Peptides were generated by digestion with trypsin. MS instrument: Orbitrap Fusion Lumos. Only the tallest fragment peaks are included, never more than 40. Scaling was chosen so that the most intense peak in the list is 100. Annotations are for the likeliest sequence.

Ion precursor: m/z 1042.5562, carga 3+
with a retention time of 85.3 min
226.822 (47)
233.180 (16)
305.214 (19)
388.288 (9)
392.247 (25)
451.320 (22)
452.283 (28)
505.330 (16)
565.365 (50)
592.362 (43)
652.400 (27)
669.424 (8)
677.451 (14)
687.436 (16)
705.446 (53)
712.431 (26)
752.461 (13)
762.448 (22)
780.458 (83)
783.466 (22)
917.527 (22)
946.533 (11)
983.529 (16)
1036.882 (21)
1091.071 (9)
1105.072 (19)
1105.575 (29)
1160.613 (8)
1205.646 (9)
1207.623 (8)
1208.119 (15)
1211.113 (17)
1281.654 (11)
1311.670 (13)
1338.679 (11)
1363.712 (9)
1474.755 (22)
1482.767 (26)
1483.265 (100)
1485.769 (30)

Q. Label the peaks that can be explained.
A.
y1 +K(tmtpro): 451.320
y2 +N: 565.365
y3 +F: 712.431
y4 +A: 783.466
y5 +Y: 946.533
y8 +GTT: 1205.646
y10 +SA: 1363.712
y14++: 983.529
y16++ +QD: 1105.072
y18++ +PD: 1211.113
b1 +(tmtpro)-S: 392.247
b2 +I: 505.330
b3 +S: 592.362
b4 +I: 705.446
b6 +PD: 917.527
b8 +QD: 1160.613
b19++: 1207.623
b4-H2O: 687.436
a4: 677.451
precursor-NH3+++: 1036.882
tag ion: 305.214
y16++ M+1: 1105.575
b19++ M+1: 1208.119

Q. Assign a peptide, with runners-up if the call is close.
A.
1) (tmtpro)-SISIPDQDRFWLSAGTTYAFNK(tmtpro): 99%

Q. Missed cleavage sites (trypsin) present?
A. 1, after R9.

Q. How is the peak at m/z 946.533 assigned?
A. m/z 946.533 is due to y5, that is, the last 5 residues (YAFNK), charge 1+.

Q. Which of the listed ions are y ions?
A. y1, y2, y3, y4, y5, y8, y10, y14, y16 and y18.